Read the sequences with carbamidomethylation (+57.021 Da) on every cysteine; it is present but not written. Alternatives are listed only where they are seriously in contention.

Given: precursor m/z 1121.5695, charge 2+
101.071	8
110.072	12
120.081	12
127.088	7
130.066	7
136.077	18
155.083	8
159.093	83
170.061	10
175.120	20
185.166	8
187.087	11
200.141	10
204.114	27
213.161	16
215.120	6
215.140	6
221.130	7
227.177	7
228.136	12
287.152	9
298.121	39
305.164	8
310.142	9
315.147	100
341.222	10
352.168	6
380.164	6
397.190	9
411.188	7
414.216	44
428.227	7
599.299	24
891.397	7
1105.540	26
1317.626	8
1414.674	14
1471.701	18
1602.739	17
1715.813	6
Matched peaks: 101.071 [immonium Q], 120.081 [immonium F], 127.088 [internal-GP-CO], 136.077 [immonium Y], 155.083 [internal-GP], 159.093 [immonium W], 175.120 [y1], 185.166 [internal-VL-CO], 200.141 [internal-QV-CO], 213.161 [internal-VL], 215.140 [internal-TL], 227.177 [internal-LI], 228.136 [internal-QV], 287.152 [a2], 298.121 [b2-NH3], 305.164 [y2-NH3], 310.142 [internal-PPD], 315.147 [b2], 341.222 [internal-QVL], 397.190 [b3-NH3], 411.188 [internal-PPDT], 414.216 [b3], 599.299 [y5], 891.397 [y7], 1105.540 [y9], 1317.626 [y11], 1414.674 [y12], 1471.701 [y13], 1602.739 [y14], 1715.813 [y15]
Peptide call: WQVLIMGPPDTLYEGGYFR
ID confidence: 0.99
Calculated mass: 2241.0929 Da; Matched intensity: 85%; Order not shown by the fragments: W1-Q2, P9-D10, T11-L12, Y13-E14, G15-F18

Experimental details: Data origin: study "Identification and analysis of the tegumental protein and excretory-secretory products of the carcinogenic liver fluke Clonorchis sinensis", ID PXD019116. Species in the dataset: Rattus norvegicus and Clonorchis sinensis. The sample: time: adult stage. Protein digestion was performed with trypsin. Acquisition was done on LTQ Orbitrap Elite.